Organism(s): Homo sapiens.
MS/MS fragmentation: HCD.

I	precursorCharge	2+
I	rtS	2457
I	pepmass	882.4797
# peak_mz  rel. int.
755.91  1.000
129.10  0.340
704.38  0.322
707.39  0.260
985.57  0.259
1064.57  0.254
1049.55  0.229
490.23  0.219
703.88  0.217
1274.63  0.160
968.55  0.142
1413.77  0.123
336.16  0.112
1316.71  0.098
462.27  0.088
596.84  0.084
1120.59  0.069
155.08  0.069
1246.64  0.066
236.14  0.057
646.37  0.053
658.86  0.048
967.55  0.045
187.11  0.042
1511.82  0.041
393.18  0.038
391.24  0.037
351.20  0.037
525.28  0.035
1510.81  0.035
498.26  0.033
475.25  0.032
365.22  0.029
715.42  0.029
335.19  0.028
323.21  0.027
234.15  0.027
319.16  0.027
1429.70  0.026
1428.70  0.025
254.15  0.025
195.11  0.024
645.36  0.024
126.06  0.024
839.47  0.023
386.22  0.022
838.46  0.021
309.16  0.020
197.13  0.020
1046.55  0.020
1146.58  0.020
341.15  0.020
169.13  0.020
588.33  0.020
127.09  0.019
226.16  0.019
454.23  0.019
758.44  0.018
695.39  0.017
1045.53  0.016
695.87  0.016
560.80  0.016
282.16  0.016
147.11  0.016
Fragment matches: y4 at 386.22, y10 at 838.46, y13 at 1049.55, y13 2+ at 525.28, y14 at 1120.59, y14 2+ at 560.80, y16 at 1316.71, y16 2+ at 658.86, y17 at 1413.77, y17 2+ at 707.39, y18 at 1510.81, y18 2+ at 755.91, b2 at 155.08, b3 at 254.15, b4 at 351.20, b8 at 715.42, b3-H2O at 236.14, a2 at 127.09, a3 at 226.16, a4 at 323.21, int PV-CO at 169.13, int PP at 195.11, int PV at 197.13, int PGGP at 309.16, int PPVA at 365.22, int PVPP at 391.24, int PPPVA at 462.27, y10 isotope at 839.47, y18 isotope at 1511.82
Peptide: GPVPPPVAPGGPGLGGAPGGR (90%)
Calculated mass: 1762.9479 Da; Error: -1.7 ppm; Share of listed intensity explained: 48%; Species: Homo sapiens; Precursor neutral mass: 1762.945 Da; Order taken from the database: G1-P2, P6-V7, P9-G11, P12-A17, P18-R21